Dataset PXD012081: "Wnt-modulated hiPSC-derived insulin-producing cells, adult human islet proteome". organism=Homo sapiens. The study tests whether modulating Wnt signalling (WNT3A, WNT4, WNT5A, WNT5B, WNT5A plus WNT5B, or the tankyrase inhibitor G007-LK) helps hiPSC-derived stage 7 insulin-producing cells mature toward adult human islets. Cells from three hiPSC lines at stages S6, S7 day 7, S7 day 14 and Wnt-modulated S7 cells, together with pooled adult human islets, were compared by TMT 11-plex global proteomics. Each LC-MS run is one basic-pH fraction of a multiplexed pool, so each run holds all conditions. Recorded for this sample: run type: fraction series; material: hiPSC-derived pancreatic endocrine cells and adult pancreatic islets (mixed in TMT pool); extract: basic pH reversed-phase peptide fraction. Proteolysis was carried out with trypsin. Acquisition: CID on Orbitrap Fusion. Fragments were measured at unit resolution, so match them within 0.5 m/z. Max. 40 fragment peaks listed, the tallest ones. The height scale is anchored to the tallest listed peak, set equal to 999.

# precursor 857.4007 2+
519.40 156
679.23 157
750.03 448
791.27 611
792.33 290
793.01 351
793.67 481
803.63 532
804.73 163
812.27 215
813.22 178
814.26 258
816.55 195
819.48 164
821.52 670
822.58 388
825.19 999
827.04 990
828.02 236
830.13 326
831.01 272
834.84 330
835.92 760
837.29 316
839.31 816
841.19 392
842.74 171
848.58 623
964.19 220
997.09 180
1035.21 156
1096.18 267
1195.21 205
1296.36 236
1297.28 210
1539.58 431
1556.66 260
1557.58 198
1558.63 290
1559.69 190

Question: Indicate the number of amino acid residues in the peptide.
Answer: 13 residues long.

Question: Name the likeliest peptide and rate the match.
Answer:
1) (tmt)-GMTC(cam)ASC(cam)VSNIER (99%)

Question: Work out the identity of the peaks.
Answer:
519.40,b3
679.23,b4
750.03,b5
837.29,b6
848.58,p-H2O++
964.19,y8
997.09,b7
1035.21,y9
1096.18,b8
1195.21,y10
1296.36,y11
1539.58,b12

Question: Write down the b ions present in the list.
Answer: b3, b4, b5, b6, b7, b8 and b12.

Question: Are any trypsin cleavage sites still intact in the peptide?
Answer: Zero.

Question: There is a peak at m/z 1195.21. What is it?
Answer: The identity of the m/z 1195.21 peak is y10: the last 10 residues (CASCVSNIER), charge 1+.